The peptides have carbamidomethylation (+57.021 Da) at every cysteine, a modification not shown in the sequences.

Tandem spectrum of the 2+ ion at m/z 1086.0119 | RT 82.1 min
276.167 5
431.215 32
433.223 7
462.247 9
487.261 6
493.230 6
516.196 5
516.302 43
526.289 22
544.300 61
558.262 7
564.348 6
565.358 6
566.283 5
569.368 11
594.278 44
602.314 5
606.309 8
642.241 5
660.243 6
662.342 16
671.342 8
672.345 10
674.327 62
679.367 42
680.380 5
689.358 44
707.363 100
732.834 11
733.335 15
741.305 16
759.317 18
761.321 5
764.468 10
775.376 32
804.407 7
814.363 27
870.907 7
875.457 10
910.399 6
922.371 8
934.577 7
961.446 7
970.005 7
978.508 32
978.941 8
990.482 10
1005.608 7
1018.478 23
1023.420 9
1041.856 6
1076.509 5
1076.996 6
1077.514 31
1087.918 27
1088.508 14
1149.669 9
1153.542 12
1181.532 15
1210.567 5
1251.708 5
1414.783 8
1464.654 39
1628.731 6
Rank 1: LTTDIYPADYGWTPDWTR (99%)
Modifications: none
Formula: C101H139N23O31
Calculated monoisotopic mass: 2170.0007 Da
Matched intensity: 63%
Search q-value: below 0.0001
Precursor neutral mass: 2170.009 Da
Identified fragments: {"b6": 707.363, "y5": 674.327, "b5": 544.300, "b6-H2O": 689.358, "a5": 516.302, "a6": 679.367, "y12": 1464.654, "y6": 775.376, "b4": 431.215, "y13²⁺": 814.363, "y8": 1018.478, "b5-H2O": 526.289, "y12²⁺ 13C": 733.335, "y9": 1181.532, "b10": 1153.542, "y12²⁺": 732.834, "b8": 875.457, "b9": 990.482, "y3": 462.247, "y16²⁺": 978.941, "b7": 804.407, "y7": 961.446, "y14²⁺": 870.907, "int. TDIY": 493.230, "parent-H2O²⁺": 1076.996, "y2": 276.167, "b11": 1210.567}

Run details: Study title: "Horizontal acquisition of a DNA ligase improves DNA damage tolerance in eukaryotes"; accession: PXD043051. The biological source of the sample is Adineta vaga. Recorded for this sample: material: whole animal soluble protein extract. Digest: trypsin. Spectra from timsTOF Pro.